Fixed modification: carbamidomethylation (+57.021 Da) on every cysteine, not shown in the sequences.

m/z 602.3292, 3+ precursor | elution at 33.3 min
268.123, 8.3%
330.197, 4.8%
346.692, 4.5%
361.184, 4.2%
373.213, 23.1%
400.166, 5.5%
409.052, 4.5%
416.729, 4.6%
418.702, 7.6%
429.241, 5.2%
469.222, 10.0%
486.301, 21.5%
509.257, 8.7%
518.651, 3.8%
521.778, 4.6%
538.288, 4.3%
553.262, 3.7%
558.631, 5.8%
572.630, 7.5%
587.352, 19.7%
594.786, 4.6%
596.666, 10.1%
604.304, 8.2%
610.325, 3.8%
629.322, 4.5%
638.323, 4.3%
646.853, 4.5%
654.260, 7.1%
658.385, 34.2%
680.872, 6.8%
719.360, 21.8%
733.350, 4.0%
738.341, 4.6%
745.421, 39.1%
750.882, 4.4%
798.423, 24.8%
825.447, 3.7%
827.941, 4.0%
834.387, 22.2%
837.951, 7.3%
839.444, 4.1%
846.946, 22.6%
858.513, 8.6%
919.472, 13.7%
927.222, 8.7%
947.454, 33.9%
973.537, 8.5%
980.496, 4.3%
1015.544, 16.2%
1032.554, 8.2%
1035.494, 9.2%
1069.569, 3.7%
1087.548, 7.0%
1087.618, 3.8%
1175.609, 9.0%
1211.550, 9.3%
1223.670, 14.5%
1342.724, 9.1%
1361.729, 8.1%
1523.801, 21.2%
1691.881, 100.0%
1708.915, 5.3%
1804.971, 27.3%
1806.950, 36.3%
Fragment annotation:
- y3, 373.213
- b7^2, 416.729
- internal-PAYH, 469.222
- y4, 486.301
- b9-H2O^2, 521.778
- y5, 587.352
- y6, 658.385
- y12^2, 680.872
- b6, 719.360
- y7, 745.421
- y8, 858.513
- y9, 973.537
- y10-NH3, 1069.569
- y11, 1223.670
- y12-H2O, 1342.724
- y13, 1523.801
- y15, 1691.881
- p, 1804.971
Plausible peptides:
- LPAYHHLDISATLTPR 99%
Modifications: none
Chemical formula: C82H129N23O23
Theoretical neutral mass: 1803.9632 Da
Precursor error: +1.4 ppm
Intensity explained: 49%
Backbone bonds with an ion: 12 of 15
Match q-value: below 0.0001
Neutral mass: 1803.966 Da
Residues the ladder does not order: P2-A3, T14-R16

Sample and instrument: Material from Flavobacterium johnsoniae was analysed. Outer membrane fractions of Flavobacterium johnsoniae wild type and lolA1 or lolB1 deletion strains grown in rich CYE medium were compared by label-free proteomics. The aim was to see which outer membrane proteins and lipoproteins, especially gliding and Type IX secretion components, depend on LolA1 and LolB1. Cleavage enzyme: trypsin. These spectra were measured on timsTOF Pro.